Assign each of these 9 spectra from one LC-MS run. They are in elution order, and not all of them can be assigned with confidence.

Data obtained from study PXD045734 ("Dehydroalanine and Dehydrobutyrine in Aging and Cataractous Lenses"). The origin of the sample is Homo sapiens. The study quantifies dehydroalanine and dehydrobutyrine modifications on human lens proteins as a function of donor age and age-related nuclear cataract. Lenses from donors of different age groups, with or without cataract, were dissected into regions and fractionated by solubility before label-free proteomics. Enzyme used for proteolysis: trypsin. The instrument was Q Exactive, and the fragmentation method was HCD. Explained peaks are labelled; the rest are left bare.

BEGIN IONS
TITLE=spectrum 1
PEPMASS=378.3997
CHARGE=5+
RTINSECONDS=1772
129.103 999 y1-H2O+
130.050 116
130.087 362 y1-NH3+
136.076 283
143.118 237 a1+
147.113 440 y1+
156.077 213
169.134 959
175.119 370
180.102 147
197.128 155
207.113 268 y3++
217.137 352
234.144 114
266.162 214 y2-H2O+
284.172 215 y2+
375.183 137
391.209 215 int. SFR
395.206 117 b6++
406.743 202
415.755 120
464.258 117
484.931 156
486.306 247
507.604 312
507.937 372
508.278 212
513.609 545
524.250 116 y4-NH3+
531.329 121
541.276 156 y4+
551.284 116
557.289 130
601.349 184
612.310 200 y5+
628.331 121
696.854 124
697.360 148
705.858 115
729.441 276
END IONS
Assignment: [+57.0215]-LMSFRPIKMDAQEHK
Match probability: 20%
Runners-up: LMSFRPIK[+57.0215]MDAQEHK 10%; LMSFRPIKMD[+57.0215]AQEHK 5%
The doubt is over which residue is modified.

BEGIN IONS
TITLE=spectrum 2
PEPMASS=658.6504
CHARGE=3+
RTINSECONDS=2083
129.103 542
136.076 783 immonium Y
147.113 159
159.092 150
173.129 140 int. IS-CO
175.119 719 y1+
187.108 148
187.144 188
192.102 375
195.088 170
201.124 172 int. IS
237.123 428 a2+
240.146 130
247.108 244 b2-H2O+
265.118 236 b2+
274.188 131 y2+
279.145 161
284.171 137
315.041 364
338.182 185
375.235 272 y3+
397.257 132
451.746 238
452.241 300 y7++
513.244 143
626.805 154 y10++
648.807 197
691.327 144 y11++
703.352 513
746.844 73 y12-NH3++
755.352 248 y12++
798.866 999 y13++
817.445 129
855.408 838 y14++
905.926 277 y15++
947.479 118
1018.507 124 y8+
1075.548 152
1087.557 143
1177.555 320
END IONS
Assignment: YTISQEAYDQ[+0.9840]RQDTVR
Match probability: 50%
Runners-up: YTISQEAYDQRQ[+0.9840]DTVR 45%
The doubt is over which residue is modified.

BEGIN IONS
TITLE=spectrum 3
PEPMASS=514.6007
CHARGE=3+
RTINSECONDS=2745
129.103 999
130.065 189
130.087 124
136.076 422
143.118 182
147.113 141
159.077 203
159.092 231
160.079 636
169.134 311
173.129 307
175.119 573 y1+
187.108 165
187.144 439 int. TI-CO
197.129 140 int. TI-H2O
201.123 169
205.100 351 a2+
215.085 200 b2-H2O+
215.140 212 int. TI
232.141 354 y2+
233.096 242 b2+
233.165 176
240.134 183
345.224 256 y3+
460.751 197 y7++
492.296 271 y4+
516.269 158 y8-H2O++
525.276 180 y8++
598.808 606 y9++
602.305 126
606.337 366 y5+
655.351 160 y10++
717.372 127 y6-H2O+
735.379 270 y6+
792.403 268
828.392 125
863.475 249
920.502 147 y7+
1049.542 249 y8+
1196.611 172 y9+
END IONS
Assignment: MTIFEK[+57.0215]ENFIGR
Match probability: 65%
Runners-up: MTIFEKE[+57.0215]NFIGR 5%; MTIFE[+57.0215]KENFIGR 5%
The doubt is over which residue is modified.

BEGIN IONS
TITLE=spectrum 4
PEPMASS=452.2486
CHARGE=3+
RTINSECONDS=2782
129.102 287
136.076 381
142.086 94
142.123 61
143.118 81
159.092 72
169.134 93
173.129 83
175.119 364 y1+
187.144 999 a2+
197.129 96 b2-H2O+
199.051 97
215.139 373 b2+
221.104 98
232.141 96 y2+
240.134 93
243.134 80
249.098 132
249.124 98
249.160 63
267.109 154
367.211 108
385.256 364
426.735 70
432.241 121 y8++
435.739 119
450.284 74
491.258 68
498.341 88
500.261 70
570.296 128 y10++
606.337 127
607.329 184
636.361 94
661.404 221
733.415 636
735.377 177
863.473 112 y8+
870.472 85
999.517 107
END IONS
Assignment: TIFEGFAKIDGR via the M+1 peak
Match probability: 50%

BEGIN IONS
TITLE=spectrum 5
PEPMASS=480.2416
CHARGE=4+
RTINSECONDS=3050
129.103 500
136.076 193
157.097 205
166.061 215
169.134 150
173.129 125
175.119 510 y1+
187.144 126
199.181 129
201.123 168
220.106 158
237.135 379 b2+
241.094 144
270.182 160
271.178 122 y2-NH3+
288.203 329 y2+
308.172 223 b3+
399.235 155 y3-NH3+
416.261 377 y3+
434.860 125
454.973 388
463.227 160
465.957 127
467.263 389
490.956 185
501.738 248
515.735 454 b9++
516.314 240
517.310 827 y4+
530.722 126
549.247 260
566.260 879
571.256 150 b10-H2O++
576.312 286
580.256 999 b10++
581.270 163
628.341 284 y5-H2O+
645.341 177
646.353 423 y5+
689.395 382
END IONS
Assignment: VHALEQVSQELETQLR and a calcium ion in place of two protons (+37.947 Da), position not fixed by the fragments
Match probability: 90%

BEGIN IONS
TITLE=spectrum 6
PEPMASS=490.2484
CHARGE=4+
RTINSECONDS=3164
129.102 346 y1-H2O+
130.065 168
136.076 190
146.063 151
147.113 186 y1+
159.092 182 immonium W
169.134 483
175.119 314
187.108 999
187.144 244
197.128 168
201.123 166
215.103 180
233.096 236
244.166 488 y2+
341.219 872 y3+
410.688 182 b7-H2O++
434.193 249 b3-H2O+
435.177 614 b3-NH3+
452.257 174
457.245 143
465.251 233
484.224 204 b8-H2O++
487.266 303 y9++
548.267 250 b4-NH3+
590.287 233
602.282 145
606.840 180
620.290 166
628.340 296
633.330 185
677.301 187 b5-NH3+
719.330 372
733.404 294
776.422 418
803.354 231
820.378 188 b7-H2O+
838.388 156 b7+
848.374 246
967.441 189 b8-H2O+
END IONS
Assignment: QWHLEGSFPVLATEPPK, carrying a sodium ion in place of a proton (+21.982 Da) at an undetermined site
Match probability: 40%

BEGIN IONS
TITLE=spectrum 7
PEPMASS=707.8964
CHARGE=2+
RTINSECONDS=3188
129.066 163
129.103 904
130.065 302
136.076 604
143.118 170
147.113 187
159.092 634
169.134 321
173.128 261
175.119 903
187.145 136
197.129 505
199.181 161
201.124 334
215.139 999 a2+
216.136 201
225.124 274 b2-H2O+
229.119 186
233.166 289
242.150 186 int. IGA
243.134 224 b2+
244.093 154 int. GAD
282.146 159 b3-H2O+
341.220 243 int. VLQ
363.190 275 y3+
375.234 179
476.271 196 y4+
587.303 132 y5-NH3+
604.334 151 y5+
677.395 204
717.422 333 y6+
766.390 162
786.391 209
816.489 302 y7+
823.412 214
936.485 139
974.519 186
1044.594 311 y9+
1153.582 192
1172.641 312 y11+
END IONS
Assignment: EIGADLVLQISKE
Match probability: 99%

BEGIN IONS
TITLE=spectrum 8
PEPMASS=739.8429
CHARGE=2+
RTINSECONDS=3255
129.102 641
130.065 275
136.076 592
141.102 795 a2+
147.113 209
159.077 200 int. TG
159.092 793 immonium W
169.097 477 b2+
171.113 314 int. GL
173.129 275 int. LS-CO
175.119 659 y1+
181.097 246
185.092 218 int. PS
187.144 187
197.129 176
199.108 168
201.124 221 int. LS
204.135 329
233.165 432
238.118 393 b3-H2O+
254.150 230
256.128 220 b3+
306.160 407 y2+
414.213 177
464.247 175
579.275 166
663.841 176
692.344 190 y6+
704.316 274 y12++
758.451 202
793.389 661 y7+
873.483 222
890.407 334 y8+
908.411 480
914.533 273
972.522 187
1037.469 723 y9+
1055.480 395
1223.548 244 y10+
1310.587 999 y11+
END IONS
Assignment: APSWFD[-18.0106]TGLSEMR
Match probability: 70%

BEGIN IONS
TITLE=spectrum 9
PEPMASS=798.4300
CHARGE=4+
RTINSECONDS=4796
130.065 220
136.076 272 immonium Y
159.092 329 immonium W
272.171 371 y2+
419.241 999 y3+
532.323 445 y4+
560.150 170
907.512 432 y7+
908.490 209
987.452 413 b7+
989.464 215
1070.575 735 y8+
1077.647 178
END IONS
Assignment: TNHWVYWVGPIIGGGLGSLLYDFLLFPR
Match probability: 60%